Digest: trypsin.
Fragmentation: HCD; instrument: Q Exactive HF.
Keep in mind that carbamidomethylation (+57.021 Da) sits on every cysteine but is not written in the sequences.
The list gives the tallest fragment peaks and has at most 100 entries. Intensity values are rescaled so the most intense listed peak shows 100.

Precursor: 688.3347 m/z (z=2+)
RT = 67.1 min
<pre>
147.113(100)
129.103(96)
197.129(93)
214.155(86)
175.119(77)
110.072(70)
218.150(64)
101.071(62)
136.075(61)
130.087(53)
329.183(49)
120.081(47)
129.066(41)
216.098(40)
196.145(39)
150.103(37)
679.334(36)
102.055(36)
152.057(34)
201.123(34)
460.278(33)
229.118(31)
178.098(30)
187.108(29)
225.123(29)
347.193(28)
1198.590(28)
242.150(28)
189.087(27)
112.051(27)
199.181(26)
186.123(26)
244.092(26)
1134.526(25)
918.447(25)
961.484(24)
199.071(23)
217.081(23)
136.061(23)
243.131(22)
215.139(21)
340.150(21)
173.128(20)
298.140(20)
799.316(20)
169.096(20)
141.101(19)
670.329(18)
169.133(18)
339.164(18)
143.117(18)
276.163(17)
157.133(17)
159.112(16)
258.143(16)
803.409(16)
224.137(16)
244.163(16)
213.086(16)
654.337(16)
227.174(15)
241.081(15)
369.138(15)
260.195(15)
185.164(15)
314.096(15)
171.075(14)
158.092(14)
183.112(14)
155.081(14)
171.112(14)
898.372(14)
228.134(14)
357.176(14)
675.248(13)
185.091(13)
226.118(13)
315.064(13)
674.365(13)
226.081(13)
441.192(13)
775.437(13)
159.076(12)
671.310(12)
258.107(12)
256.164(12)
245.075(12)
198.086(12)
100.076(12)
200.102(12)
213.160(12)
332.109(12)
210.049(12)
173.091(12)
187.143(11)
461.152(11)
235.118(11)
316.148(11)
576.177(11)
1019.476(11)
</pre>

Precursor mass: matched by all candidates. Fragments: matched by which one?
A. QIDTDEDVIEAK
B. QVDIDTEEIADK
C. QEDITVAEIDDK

Choose A, QIDTDEDVIEAK.

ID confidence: confident
Peaks accounted for:
ion	m/z
a1	101.07
Imm-E	102.06
y1-H2O	129.10
y1-NH3	130.09
y1	147.11
y2-NH3	201.12
a2	214.16
y2	218.15
b2-H2O	224.14
b2-NH3	225.12
b2	242.15
int. DTD-H2O	314.10
a3	329.18
int. DTD	332.11
b3-H2O	339.16
b3-NH3	340.15
y3	347.19
b3	357.18
b4-NH3	441.19
y4	460.28
int. DTDE	461.15
y6	674.37
precursor-H2O 2+	679.33
b7-H2O	799.32
y7	803.41
b8-H2O	898.37
y8	918.45
y9	1019.48
y10	1134.53